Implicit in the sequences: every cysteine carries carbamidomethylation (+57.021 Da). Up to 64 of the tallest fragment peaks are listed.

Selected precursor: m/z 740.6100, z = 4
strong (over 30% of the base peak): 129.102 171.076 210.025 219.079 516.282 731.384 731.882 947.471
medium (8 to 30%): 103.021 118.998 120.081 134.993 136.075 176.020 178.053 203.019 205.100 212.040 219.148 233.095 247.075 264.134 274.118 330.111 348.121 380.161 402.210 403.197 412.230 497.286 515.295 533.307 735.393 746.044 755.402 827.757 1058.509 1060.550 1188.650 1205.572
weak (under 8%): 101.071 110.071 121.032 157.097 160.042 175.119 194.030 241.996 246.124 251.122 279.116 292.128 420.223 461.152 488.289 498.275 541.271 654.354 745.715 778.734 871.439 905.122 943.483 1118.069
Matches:
  DMTMFVTASKDNTAKLFDSTTLEHQK (good, 90%)
PTMs: none | Formula: C127H203N33O44S2 | Matched intensity: 33% | Protein: Eukaryotic translation initiation factor 3 subunit I (Eif3i, Q9QZD9) | Observed mass: 2958.411 Da | Order not shown by the fragments: D1-M2, T7-L16, S19-T20, H24-K26
Peaks accounted for: 412.230 (y(3)), 541.271 (y(4)), 654.354 (y(5)), 755.402 (y(6)), 943.483 (y(8)), 1058.509 (y(9)), 1205.572 (y(10)), 1118.069 (y(20)++), 745.715 (y(20)+++), 778.734 (y(21)+++), 827.757 (y(22)+++), 871.439 (y(23)+++), 905.122 (y(24)+++), 247.075 (b(2)), 348.121 (b(3)), 129.102 (y(1)-H2O), 330.111 (b(3)-H2O), 461.152 (b(4)-H2O), 219.079 (a(2)), 380.161 (internal TMF), 101.071 (immonium Q), 110.071 (immonium H), 120.081 (immonium F), 746.044 (y(20)+++ 13C)

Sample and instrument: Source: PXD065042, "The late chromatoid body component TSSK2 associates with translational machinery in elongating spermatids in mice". Sampled organism(s): Mus musculus. Sample details: strain: C57BL/6; material: testis lysate; treatment: anti-TSSK2 immunoprecipitation; extract: co-immunoprecipitation on Protein G beads. Proteolysis was carried out with trypsin. Which instrument and fragmentation? Q Exactive HF and HCD.